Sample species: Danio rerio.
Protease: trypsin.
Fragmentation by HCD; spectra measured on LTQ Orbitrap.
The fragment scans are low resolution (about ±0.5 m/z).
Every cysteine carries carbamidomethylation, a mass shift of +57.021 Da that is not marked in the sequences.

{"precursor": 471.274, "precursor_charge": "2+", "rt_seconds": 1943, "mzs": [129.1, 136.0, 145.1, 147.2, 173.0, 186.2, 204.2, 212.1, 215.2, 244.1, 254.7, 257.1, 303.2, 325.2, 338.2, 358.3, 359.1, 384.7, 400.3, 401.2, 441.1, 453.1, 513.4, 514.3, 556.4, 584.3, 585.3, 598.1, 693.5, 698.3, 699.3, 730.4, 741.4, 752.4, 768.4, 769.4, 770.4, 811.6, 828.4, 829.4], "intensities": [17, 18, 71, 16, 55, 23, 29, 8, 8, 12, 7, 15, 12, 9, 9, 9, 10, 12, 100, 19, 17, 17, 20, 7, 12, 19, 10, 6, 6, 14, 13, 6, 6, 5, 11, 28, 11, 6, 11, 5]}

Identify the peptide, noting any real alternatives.
1. DLEAIRPK | strong

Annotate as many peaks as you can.
147.2: y1
244.1: y2
400.3: y3
513.4: y4
257.1: y4²⁺
584.3: y5
358.3: b3
698.3: b6
129.1: y1-H2O
212.1: b2-NH3
401.2: y3 13C

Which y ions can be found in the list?
y1, y2, y3, y4 and y5.

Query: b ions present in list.
b3 and b6.

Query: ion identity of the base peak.
Peak at m/z 400.3, assigned y3: the last 3 residues (RPK), charge 1+.